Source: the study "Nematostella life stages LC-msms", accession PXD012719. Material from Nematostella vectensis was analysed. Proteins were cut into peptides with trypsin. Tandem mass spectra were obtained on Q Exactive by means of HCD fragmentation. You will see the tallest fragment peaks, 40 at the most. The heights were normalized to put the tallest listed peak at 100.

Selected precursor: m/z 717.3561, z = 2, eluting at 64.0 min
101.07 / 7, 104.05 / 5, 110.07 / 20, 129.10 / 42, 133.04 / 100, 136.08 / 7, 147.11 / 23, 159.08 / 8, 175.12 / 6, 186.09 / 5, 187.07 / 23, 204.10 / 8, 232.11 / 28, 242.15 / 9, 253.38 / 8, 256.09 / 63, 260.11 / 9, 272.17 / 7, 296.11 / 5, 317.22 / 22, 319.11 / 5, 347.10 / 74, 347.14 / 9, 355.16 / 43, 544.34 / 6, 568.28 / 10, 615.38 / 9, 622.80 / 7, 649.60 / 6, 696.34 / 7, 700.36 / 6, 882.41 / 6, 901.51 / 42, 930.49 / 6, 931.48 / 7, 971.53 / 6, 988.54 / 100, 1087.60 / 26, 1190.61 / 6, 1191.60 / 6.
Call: DAC(+57.02)VSGQTANIGLK
Reliability: 0.99
Theoretical neutral mass: 1432.6980 Da; Error: -0.3 ppm; Bond coverage: 8 of 13; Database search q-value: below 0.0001; Observed mass: 1432.698 Da; Order not fixed by the main ion series: D1-A2, G6-T8, N10-I11, G12-L13
Identified fragments:
147.11  y_1+
317.22  y_3+
544.34  y_5+
615.38  y_6+
901.51  y_9+
988.54  y_10+
1087.60  y_11+
187.07  b_2+
347.10  b_3+
129.10  y_1-H2O+
159.08  a_2+
319.11  a_3+
186.09  internal-GQ
232.11  internal-C(+57.02)V-CO
260.11  internal-C(+57.02)V
347.14  internal-C(+57.02)VS
101.07  Imm-Q
133.04  Imm-C(cam)